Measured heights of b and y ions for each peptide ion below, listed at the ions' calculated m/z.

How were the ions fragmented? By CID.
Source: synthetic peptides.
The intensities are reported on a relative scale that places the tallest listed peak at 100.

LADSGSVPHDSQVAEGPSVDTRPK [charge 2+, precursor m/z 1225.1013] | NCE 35
• 400.267 2.0% "y3"
• 444.209 1.0% "b5"
• 501.314 67.0% "y4"
• 531.241 2.0% "b6"
• 597.773 1.0% "b12^2"
• 616.341 9.0% "y5"
• 630.309 9.0% "b7"
• 715.410 2.0% "y6"
• 735.881 3.0% "y14^2"
• 793.394 3.0% "y15^2"
• 802.442 2.0% "y7"
• 861.924 4.0% "y16^2"
• 864.421 18.0% "b9"
• 867.900 2.0% "b18^2"
• 899.495 15.0% "y8"
• 910.450 100.0% "y17^2"
• 956.516 76.0% "y9"
• 959.984 5.0% "y18^2"
• 979.448 38.0% "b10"
• 1003.500 3.0% "y19^2"
• 1032.011 7.0% "y20^2"
• 1066.480 23.0% "b11"
• 1075.527 98.0% "y21^2"
• 1085.559 20.0% "y10"
• 1103.522 20.0% "b22^2"
• 1133.041 12.0% "y22^2"
• 1152.049 5.0% "b23^2"
• 1156.596 33.0% "y11"
• 1168.559 2.0% "y23^2"
• 1194.539 15.0% "b12"
• 1255.664 12.0% "y12"
• 1293.607 20.0% "b13"
• 1364.644 15.0% "b14"
• 1383.723 5.0% "y13"
• 1470.755 63.0% "y14"
• 1493.687 42.0% "b15"
• 1550.708 8.0% "b16"
• 1585.782 13.0% "y15"
• 1722.841 4.0% "y16"
• 1734.793 2.0% "b18"
• 1819.893 59.0% "y17"
• 1833.861 5.0% "b19"
• 1948.888 39.0% "b20"

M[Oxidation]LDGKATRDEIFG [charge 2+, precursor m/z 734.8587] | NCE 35
• 223.108 2.5% "y2"
• 261.127 13.6% "b2"
• 336.192 3.7% "y3"
• 368.685 3.7% "y6^2"
• 376.154 16.1% "b3"
• 419.209 3.7% "y7^2"
• 433.175 9.9% "b4"
• 445.232 4.9% "b8^2"
• 465.234 4.9% "y4"
• 502.745 4.9% "b9^2"
• 518.775 12.3% "y9^2"
• 547.285 22.2% "y10^2"
• 561.270 25.9% "b5"
• 567.266 27.1% "b10^2"
• 580.261 1.2% "y5"
• 604.799 19.8% "y11^2"
• 623.808 80.2% "b11^2"
• 632.307 30.9% "b6"
• 661.341 33.3% "y12^2"
• 697.343 100.0% "b12^2"
• 837.410 19.8% "y7"
• 889.456 7.4% "b8"
• 908.447 37.0% "y8"
• 1004.483 9.9% "b9"
• 1036.542 4.9% "y9"
• 1093.564 27.1% "y10"
• 1133.526 12.3% "b10"
• 1208.591 9.9% "y11"
• 1246.610 8.6% "b11"
• 1321.675 1.2% "y12"

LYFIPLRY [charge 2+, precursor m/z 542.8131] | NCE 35
• 182.081 3.0% "y1"
• 274.663 2.0% "y4^2"
• 277.155 39.0% "b2"
• 338.182 4.0% "y2"
• 404.739 3.0% "y6^2"
• 424.223 63.0% "b3"
• 451.266 5.0% "y3"
• 452.276 18.0% "b7^2"
• 486.271 2.0% "y7^2"
• 548.319 71.0% "y4"
• 634.360 1.0% "b5"
• 661.403 28.0% "y5"
• 747.444 2.0% "b6"
• 808.472 100.0% "y6"
• 903.545 6.0% "b7"
• 971.535 2.0% "y7"